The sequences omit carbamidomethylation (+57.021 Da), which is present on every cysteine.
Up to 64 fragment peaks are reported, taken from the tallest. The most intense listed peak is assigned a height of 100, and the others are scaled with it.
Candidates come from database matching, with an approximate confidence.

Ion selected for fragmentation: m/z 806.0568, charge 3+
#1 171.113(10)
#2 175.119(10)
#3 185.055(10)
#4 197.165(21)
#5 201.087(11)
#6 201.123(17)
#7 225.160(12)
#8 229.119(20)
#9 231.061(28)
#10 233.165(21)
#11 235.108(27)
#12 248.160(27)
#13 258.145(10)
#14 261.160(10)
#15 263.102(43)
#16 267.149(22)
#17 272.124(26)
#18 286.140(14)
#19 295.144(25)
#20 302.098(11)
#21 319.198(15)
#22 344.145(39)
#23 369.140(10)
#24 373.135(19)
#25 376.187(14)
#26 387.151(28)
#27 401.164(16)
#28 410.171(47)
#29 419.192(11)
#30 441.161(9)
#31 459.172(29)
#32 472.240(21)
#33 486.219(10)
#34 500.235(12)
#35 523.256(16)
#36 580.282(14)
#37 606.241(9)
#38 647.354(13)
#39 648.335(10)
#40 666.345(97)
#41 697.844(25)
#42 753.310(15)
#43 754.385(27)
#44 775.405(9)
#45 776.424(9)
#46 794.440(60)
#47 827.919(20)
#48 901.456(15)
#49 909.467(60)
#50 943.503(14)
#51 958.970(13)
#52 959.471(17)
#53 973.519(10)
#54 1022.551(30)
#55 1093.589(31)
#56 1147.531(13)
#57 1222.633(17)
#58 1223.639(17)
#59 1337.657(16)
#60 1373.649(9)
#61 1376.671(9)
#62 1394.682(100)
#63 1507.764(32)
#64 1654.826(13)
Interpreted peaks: 248.160 y2, 319.198 y3, 666.345 y6, 794.440 y7, 909.467 y8, 1022.551 y9, 1093.589 y10, 1222.633 y11, 1337.657 y12, 1394.682 y13, 697.844 y13++, 1507.764 y14, 754.385 y14++, 1654.826 y15, 827.919 y15++, 901.456 y16++, 958.970 y17++, 272.124 b3, 387.151 b4, 500.235 b5, 648.335 y6-H2O, 776.424 y7-H2O, 1376.671 y13-H2O, 369.140 b4-H2O, 472.240 a5, 171.113 int. IG, 201.087 int. EA, 201.123 int. DL-CO, 229.119 int. DL, 231.061 int. DD, 233.165 int. FI-CO, 235.108 int. YA, 261.160 int. FI, 263.102 int. DF, 267.149 int. FF-CO, 286.140 int. IGD, 295.144 int. FF, 302.098 int. GDE, 344.145 int. DDL, 373.135 int. GDEA, 376.187 int. LDF, 410.171 int. DFF, 419.192 int. PSYA, 459.172 int. DDLD, 523.256 int. LDFF, 959.471 y17++ isotope, 1223.639 y11 isotope
Leading candidate: GVDDLDFFIGDEAIDKPSYATK (prob. 0.99)
Mods: none | Chemical formula: C109H162N24O38 | Calculated monoisotopic mass: 2415.1482 Da | Explained intensity: 85% | Order taken from the database: G1-D3, P17-Y19, T21-K22

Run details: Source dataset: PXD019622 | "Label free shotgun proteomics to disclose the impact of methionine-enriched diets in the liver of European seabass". The sample derives from Dicentrarchus labrax. Recorded for this sample: material: liver; time: 85 days of feeding. The protease here was trypsin. Acquisition instrument: Q Exactive.